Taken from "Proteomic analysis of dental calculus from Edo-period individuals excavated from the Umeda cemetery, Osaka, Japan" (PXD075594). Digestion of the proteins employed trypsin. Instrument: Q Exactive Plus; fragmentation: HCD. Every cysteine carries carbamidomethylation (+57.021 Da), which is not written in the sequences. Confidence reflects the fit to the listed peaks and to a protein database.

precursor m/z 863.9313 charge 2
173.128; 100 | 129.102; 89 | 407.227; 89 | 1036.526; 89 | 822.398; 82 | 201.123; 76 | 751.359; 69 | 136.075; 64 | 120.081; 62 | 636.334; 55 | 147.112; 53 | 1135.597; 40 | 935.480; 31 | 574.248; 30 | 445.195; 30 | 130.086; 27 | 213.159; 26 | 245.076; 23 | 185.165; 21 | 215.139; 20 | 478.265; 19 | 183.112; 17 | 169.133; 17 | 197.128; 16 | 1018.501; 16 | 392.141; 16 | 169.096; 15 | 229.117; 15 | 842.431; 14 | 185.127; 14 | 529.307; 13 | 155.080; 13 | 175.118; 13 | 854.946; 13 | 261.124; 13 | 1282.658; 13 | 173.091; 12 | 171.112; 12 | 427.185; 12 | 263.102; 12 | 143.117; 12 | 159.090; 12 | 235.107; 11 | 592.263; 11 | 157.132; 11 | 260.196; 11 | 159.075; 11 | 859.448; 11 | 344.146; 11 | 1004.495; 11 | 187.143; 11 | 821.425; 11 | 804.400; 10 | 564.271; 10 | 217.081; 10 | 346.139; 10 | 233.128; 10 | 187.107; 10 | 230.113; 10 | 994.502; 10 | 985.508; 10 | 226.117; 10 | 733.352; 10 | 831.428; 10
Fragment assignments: 147.11 is y1 +K, 407.23 is y3 +PY, 478.27 is y4 +A, 636.33 is y6 +GT, 751.36 is y7 +D, 822.40 is y8 +A, 935.48 is y9 +L, 1036.53 is y10 +T, 1135.60 is y11 +V, 1282.66 is y12 +F, 201.12 is b2 +TV, 445.20 is b4 +EN(deam), 592.26 is b5 +F, 129.10 is y1-H2O, 130.09 is y1-NH3, 733.35 is y7-H2O, 183.11 is b2-H2O, 427.19 is b4-H2O, 574.25 is b5-H2O, 173.13 is a2, 155.08 is internal TA-H2O, 157.13 is internal LA-CO, 159.08 is internal GT, 169.10 is internal AP, 173.09 is internal TA, 185.13 is internal LA, 187.14 is internal TL-CO, 197.13 is internal TL-H2O, 215.14 is internal TL, 217.08 is internal EN(deam)-CO, 229.12 is internal VE, 230.11 is internal GTA, 233.13 is internal PY-CO, 235.11 is internal N(deam)F-CO, 245.08 is internal EN(deam), 261.12 is internal PY, 263.10 is internal N(deam)F, 344.15 is internal VEN(deam), 392.14 is internal EN(deam)F, 120.08 is immonium F, 136.08 is immonium Y
Peptide call: TVEN(deam)FVTLADGTAPYK
Conf.: secure, 98%
Elemental formula: C78H119N17O27 | Error: +1.1 ppm | Precursor neutral mass: 1725.848 Da